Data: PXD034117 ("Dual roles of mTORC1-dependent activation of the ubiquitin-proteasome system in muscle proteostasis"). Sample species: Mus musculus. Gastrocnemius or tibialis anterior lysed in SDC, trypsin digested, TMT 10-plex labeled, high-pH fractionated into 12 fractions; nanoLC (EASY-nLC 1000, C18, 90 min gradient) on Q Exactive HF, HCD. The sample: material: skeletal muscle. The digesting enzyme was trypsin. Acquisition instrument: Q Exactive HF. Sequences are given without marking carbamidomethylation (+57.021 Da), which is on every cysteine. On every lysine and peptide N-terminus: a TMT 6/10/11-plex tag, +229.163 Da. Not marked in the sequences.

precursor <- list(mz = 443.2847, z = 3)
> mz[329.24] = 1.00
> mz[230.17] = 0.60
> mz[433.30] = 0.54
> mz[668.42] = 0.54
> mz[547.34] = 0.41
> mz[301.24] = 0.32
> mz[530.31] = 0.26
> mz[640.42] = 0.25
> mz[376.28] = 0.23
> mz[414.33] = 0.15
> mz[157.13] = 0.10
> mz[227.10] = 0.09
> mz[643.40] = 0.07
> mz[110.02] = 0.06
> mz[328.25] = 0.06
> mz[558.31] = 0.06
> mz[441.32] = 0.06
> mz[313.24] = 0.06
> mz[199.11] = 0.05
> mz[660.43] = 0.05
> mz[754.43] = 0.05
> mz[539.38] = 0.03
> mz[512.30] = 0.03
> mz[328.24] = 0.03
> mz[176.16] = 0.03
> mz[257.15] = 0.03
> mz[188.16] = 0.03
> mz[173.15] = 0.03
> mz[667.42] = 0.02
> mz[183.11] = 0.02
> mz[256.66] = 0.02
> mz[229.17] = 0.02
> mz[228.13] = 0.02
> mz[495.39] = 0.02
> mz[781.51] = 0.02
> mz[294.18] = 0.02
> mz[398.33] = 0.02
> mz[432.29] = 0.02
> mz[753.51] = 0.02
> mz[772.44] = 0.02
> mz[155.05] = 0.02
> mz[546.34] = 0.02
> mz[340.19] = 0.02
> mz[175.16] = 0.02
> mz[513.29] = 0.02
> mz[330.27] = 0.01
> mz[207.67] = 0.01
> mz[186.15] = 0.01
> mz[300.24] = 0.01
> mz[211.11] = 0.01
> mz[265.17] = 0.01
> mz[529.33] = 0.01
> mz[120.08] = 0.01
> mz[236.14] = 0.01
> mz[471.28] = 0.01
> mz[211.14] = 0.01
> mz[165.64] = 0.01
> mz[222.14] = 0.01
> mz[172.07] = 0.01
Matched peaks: 376.28 (y1+ +K) | 433.30 (y2+ +G) | 547.34 (y3+ +N) | 660.43 (y4+ +L) | 329.24 (b1+ +V) | 539.38 (b3+ +IP) | 668.42 (b4+ +E) | 781.51 (b5+ +L) | 530.31 (y3-NH3+) | 643.40 (y4-NH3+) | 772.44 (y5-NH3+) | 301.24 (a1+) | 414.33 (a2+) | 640.42 (a4+) | 753.51 (a5+) | 172.07 (NG internal) | 199.11 (PE-CO internal) | 211.14 (IP internal) | 227.10 (PE internal) | 228.13 (LN internal) | 340.19 (IPE internal) | 230.17 (intact tag)
Sequence: VIPELNGK
Match confidence: 99%
Elemental formula: C55[13C]8H108N12[15N]2O16
Precursor error: +3.5 ppm
Precursor neutral mass: 1326.832 Da
Order taken from the database: I2-P3